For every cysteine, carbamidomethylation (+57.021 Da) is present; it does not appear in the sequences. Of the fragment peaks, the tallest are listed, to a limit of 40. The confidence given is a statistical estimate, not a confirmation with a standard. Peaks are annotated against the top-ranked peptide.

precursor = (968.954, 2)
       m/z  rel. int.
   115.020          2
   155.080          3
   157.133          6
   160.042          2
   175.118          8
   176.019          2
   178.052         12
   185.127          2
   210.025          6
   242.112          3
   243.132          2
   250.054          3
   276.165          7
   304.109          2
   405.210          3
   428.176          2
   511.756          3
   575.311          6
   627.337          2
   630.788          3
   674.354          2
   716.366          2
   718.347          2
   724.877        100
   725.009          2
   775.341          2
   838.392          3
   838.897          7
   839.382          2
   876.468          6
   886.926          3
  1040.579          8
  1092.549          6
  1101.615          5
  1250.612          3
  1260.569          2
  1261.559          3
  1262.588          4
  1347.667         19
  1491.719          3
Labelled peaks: {"y1": 175.118, "y2": 276.165, "y3": 405.210, "y5": 575.311, "y8": 876.468, "y10": 1092.549, "y12": 1250.612, "y13": 1347.667, "y15": 1491.719, "b2-H2O": 155.080, "b3-H2O": 242.112, "b5-H2O": 428.176}
Candidate peptides:
1) ATSDAGSPSATDTTVAVETR (confidence 0.90)
Modifications: none | Monoisotopic mass: 1935.9021 Da | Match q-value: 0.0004 | Source protein: Transcription termination factor Rho (rho, Q8CJR6) | Residues: 173-192 | Protein's organism: Streptomyces coelicolor | Neutral mass: 1935.893 Da

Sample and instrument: Organism: Streptomyces coelicolor A3(2). Recorded for this sample: strain: A3(2); material: 70S ribosome fraction; genotype: wblC deletion mutant; treatment: tetracycline; dose: 0.25 µg/ml; time: 2 h. Digestion enzyme: trypsin. Which instrument and fragmentation? Q Exactive and HCD.